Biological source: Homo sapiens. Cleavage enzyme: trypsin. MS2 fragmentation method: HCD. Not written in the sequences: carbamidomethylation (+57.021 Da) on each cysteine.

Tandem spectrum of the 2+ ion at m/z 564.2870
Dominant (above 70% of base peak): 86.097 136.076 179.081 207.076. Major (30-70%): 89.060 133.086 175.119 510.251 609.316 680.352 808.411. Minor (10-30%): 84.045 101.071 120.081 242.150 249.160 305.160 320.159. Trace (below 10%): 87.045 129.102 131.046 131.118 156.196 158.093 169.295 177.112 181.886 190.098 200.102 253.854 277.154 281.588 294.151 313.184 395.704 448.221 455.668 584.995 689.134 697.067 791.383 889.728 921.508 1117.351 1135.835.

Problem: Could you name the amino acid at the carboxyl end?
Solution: Arginine (R).

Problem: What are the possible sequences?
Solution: (+43.01)-YLQAVGMFR [very high]

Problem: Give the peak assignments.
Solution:
175.12: y1
510.25: y4
609.32: y5
305.16: y5^2
680.35: y6
808.41: y7
921.51: y8
207.08: b1
320.16: b2
448.22: b3
158.09: y1-NH3
791.38: y7-NH3
179.08: a1
200.10: internal QA
242.15: internal LQ
313.18: internal LQA
84.05: Imm-Q-NH3
86.10: Imm-L/I
101.07: Imm-Q
120.08: Imm-F
136.08: Imm-Y